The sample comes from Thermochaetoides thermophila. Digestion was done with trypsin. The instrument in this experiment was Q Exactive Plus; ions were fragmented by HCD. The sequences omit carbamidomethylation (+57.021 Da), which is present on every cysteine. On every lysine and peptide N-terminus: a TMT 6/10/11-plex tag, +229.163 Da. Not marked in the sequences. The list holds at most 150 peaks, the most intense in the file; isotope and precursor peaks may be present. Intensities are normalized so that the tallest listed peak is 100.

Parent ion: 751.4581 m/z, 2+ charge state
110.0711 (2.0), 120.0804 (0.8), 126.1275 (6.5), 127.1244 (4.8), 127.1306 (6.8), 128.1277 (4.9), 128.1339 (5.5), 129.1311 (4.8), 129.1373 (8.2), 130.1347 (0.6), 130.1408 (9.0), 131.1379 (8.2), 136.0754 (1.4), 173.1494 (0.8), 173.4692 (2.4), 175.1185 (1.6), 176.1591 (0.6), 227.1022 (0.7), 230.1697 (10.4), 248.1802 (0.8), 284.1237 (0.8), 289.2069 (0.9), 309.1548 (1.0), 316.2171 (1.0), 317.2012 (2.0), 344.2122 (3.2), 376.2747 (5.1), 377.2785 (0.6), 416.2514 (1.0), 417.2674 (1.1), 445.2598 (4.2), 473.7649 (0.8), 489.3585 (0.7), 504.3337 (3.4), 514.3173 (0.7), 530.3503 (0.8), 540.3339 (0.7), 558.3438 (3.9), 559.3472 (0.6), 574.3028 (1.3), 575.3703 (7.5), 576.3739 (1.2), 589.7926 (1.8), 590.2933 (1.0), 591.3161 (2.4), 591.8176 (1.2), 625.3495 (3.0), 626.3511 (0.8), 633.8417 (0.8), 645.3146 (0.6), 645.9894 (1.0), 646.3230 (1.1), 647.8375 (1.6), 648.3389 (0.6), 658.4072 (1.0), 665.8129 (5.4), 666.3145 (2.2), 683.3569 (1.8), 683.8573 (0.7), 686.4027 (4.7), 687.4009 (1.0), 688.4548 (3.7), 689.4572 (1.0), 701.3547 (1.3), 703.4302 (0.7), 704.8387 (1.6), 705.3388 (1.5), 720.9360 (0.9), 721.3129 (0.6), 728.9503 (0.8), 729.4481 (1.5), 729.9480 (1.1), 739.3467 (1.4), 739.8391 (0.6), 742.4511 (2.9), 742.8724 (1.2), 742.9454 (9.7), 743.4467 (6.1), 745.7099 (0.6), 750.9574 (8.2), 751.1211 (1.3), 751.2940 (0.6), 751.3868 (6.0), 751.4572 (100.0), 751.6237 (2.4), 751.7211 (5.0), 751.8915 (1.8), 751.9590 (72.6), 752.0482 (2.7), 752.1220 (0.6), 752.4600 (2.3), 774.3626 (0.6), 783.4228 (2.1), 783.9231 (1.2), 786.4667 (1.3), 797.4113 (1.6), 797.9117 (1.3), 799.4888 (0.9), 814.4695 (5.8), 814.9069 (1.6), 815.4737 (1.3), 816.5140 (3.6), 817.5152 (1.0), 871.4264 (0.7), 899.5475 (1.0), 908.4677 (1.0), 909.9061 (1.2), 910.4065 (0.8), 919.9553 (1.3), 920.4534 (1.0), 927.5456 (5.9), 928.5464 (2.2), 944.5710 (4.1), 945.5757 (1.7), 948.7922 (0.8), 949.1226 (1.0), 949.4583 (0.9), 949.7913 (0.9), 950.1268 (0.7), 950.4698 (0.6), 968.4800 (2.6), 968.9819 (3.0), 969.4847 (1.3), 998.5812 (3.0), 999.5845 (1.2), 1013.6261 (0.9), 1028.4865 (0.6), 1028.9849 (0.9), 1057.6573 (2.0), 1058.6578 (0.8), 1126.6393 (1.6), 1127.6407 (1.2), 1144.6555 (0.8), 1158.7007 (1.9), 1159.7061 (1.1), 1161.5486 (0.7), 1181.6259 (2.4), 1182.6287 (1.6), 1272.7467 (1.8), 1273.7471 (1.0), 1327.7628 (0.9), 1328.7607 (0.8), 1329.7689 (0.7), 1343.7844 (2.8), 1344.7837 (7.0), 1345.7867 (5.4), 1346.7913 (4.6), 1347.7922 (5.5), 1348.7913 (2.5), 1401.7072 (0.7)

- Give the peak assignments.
  376.27 (y1 +K), 504.33 (y2 +Q), 575.37 (y3 +A), 688.45 (y4 +I), 816.51 (y5 +Q), 944.57 (y6 +Q), 1057.66 (y7 +L), 1158.70 (y8 +T), 344.21 (b1 +N), 445.26 (b2 +T), 558.34 (b3 +L), 686.40 (b4 +Q), 927.55 (b6 +QI), 998.58 (b7 +A), 1126.64 (b8 +Q), 799.49 (y5-NH3), 540.33 (b3-H2O), 316.22 (a1), 417.27 (a2), 530.35 (a3), 658.41 (a4), 899.55 (a6), 742.45 (prec-H2O++), 742.95 (prec-NH3++), 751.46 (prec++), 230.17 (intact tag), 126.13 (tag reporter), 127.12 (tag reporter), 127.13 (tag reporter), 128.13 (tag reporter), 128.13 (tag reporter), 129.13 (tag reporter), 129.14 (tag reporter), 130.13 (tag reporter), 130.14 (tag reporter), 131.14 (tag reporter), 377.28 (y1 isotope), 559.35 (b3 isotope), 576.37 (y3 isotope), 687.40 (b4 isotope), 689.46 (y4 isotope), 743.45 (prec-NH3++ isotope), 817.52 (y5 isotope), 928.55 (b6 isotope), 945.58 (y6 isotope), 999.58 (b7 isotope), 1058.66 (y7 isotope), 1127.64 (b8 isotope), 1159.71 (y8 isotope)

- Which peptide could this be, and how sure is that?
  {"NTLQQIAQK": "very high, 99%"}

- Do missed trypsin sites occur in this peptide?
  No.

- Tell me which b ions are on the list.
  b1, b2, b3, b4, b6, b7 and b8.

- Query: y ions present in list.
  y1, y2, y3, y4, y5, y6, y7 and y8.

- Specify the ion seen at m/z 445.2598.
  The peak at m/z 445.2598 comes from b2, that is, the first 2 residues (NT), charge 1+.